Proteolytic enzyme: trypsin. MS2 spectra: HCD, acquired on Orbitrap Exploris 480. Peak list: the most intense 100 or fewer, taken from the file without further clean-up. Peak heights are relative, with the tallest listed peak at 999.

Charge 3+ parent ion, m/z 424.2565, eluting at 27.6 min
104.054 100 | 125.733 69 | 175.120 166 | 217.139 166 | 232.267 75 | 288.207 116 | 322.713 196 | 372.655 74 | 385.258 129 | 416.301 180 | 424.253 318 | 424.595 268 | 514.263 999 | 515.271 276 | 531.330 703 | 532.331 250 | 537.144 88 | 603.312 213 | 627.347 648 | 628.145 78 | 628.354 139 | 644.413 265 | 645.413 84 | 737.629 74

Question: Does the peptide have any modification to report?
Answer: Negative.

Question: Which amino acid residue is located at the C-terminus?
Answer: The residue is arginine (R).

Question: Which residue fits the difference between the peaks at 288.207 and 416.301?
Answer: Peak-to-peak difference 128.094; matches lysine (K), residue mass 128.095.

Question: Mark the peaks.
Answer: {"175.120": "y1+ +R", "288.207": "y2+ +I", "416.301": "y3+ +K", "531.330": "y4+ +D", "644.413": "y5+ +L", "322.713": "y5++", "514.263": "b4+", "627.347": "b5+ +I", "515.271": "b4+ isotope", "532.331": "y4+ isotope", "628.354": "b5+ isotope", "645.413": "y5+ isotope"}

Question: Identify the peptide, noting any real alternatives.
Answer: {"RLEDILDKIR": "99%"}

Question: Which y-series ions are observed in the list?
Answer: y1, y2, y3, y4 and y5.

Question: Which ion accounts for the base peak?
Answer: Peak at m/z 514.263, assigned b4+: the first 4 residues (RLED), charge 1+.

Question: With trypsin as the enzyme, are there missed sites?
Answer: Yes; the enzyme missed 2, after R1 and K8.